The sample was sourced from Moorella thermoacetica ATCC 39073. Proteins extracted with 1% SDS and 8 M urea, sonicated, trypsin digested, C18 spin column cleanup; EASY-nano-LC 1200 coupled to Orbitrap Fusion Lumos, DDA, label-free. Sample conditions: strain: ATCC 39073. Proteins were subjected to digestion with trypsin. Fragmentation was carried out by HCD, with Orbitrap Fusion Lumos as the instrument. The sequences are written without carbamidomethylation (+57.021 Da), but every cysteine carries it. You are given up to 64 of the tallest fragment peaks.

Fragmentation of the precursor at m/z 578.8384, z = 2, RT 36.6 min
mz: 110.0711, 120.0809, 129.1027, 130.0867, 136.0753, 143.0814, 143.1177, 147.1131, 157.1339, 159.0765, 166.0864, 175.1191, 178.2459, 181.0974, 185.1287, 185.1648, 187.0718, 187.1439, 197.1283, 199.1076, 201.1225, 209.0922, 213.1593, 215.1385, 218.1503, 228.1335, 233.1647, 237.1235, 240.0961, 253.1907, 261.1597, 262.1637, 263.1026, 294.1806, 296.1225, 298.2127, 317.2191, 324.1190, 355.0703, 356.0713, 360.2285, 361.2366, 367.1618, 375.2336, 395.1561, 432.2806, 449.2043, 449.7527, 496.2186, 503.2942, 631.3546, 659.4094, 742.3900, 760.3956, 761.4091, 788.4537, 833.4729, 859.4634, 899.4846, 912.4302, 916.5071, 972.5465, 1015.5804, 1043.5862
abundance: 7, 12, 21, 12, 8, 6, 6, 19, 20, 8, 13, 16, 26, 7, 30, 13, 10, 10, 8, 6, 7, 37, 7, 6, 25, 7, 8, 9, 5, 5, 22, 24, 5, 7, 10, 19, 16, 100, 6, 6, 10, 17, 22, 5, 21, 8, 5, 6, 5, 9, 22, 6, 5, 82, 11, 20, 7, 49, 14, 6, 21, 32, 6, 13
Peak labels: 175.12 is y1 +R, 375.23 is y3 +TV, 503.29 is y4 +Q, 631.35 is y5 +Q, 760.40 is y6 +E, 859.46 is y7 +V, 972.55 is y8 +L, 1043.59 is y9 +A, 185.13 is b2 +LA, 298.21 is b3 +L, 742.39 is y6-H2O, 157.13 is a2
What it could be:
1) LALVEQQTVR: high, 99%
Mods: none
Elemental formula: C50H89N15O16
Calculated mass: 1155.6612 Da
Error: +0.9 ppm
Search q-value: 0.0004
Protein match: Cell elongation-specific peptidoglycan D,D-transpeptidase (Moth_0911, Q2RK11)
Measured neutral mass: 1155.662 Da
Probably co-isolated: AAVQENLATLK, 2+, precursor 579.33. Ions: 143.08 is b2, 147.11 is y1, 432.28 is y4, 659.41 is y6, 788.45 is y7, 916.51 is y8, 1015.58 is y9